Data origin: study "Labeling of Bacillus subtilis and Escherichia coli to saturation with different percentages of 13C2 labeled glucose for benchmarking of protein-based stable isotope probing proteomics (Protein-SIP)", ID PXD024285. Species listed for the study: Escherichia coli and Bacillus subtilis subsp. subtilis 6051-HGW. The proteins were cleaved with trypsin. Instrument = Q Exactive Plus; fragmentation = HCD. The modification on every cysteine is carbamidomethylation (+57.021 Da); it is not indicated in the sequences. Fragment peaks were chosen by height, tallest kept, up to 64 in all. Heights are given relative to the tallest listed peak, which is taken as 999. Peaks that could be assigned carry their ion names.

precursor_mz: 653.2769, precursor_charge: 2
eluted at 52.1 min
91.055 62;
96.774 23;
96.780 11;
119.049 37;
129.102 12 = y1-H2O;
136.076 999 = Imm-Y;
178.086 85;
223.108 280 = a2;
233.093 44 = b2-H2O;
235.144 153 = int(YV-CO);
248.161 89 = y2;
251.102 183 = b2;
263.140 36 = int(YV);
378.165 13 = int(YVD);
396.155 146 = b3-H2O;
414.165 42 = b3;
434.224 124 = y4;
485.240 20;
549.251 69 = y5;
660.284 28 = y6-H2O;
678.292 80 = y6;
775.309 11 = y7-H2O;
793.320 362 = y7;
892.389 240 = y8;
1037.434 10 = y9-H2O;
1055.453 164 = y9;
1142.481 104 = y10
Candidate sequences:
1. YSYVDEN[+0.9840]GETK | 0.99
Modified residues: deamidation on N7; Chemical formula: C56H80N12O24; Calculated monoisotopic mass: 1304.5408 Da; Precursor error: -1.2 ppm; Matched intensity: 93%; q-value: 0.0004; From protein: DNA-binding protein H-NS (hns, P0ACG0); Protein positions: 97-107; Order not fixed by the main ion series: G8-E9, T10-K11